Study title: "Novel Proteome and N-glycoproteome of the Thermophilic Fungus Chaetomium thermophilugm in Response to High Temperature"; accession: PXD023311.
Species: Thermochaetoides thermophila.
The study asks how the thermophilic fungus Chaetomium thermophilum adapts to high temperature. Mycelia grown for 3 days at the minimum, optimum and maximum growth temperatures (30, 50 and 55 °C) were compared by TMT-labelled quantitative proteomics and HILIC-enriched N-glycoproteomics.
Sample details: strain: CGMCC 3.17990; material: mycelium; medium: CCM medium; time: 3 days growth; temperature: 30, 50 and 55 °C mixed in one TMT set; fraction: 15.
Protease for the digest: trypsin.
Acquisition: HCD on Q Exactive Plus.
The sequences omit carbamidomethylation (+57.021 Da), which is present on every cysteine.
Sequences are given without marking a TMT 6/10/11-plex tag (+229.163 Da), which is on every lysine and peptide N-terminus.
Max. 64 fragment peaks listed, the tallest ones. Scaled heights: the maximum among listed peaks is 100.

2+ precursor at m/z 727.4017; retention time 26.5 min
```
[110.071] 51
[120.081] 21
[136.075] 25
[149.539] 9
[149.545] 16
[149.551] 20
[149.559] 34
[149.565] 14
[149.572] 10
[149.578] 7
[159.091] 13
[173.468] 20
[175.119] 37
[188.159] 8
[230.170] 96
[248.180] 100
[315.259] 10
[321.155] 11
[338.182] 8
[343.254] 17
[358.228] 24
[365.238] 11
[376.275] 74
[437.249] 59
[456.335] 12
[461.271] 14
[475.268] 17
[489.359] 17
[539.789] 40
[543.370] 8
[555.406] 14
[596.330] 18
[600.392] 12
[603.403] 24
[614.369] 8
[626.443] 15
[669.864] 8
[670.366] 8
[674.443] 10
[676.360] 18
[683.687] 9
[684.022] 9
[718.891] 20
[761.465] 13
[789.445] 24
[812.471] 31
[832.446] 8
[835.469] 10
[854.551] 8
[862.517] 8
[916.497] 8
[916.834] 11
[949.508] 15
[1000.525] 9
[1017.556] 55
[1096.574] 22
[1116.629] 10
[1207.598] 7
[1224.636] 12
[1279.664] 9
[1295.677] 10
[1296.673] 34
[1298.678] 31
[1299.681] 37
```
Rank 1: QFNGLIDVYR 0.99
Formula: C64[13C]4H105N16[15N]O18; Error: -2.7 ppm; Explained intensity: 37%; From protein: ADP/ATP translocase (CTHT_0015330, G0S1Y8); Organism: Chaetomium thermophilum; Neutral mass: 1452.789 Da
Assigned peaks: F immonium (120.081), Y immonium (136.075), y1 (175.119), intact tag (230.170), y2-NH3 (321.155), y2 (338.182), b1 (358.228), y3 (437.249), y9-H2O²⁺ (539.789), b4 (676.360), prec-NH3²⁺ (718.891), b5 (789.445), y7 (835.469), y8 (949.508), b7-NH3 (1000.525), b7 (1017.556), y9 (1096.574), b8 (1116.629)